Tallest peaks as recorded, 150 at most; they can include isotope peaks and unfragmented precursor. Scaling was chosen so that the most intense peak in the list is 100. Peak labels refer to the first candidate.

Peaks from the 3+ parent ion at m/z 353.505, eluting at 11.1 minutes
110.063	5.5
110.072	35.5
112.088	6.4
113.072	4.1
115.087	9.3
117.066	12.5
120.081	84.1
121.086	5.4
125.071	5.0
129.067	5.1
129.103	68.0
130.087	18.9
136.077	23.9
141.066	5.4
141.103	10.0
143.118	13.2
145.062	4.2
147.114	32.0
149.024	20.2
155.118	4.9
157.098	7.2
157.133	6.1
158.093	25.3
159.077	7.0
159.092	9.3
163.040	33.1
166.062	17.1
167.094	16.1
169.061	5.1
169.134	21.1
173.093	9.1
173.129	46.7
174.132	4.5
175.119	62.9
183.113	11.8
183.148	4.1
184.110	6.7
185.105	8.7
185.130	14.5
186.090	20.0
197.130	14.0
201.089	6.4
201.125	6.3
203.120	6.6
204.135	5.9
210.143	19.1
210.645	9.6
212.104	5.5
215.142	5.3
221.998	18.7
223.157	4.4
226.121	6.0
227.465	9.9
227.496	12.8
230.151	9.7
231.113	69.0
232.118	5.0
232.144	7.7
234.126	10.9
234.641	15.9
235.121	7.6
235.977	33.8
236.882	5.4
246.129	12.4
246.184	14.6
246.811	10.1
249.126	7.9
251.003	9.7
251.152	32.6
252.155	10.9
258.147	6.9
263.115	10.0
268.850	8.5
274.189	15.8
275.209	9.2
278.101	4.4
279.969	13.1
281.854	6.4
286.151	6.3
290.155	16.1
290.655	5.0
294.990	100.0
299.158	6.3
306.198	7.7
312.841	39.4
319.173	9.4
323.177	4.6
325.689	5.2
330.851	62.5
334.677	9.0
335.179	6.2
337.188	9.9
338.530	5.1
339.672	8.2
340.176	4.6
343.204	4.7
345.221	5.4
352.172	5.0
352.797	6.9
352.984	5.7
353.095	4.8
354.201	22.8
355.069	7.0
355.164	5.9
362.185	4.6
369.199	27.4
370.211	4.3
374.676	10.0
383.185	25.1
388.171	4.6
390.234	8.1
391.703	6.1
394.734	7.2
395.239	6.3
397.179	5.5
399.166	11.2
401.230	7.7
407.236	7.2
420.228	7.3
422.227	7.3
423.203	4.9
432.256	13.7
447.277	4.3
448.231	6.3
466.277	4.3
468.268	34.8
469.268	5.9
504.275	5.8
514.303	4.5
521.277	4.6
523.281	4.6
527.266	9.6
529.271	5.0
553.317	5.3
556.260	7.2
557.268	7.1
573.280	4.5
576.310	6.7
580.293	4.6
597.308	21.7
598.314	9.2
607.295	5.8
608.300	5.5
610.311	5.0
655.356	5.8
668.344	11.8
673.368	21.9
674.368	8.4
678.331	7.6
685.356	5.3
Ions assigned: 175.12 [y1 +R]; 369.20 [y2 +H[Carbamidomethyl]]; 185.11 [y2++]; 468.27 [y3 +V]; 234.64 [y3++]; 597.31 [y4 +E]; 299.16 [y4++]; 668.34 [y5 +A]; 334.68 [y5++]; 391.70 [y6++ +N]; 158.09 [y1-NH3]; 226.12 [y3-NH3++]; 580.29 [y4-NH3]; 290.16 [y4-H2O++]; 383.19 [y6-NH3++]; 249.13 [a2]; 110.07 [H immonium]; 112.09 [R-NH3 immonium]; 120.08 [F immonium]; 121.09 [F immonium M+1]; 290.66 [y4-H2O++ M+1]; 335.18 [y5++ M+1]; 469.27 [y3 M+1]; 598.31 [y4 M+1]
Call: EFNAEVH[Carbamidomethyl]R
Confidence: favoured
Runners-up: none in contention
Neutral mass: 1057.493 Da

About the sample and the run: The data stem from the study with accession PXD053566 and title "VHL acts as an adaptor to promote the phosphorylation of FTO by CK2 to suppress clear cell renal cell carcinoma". Source species: Homo sapiens. Proteins were cut into peptides with trypsin. The fragmentation method was HCD, and the measurements were made on Q Exactive HF.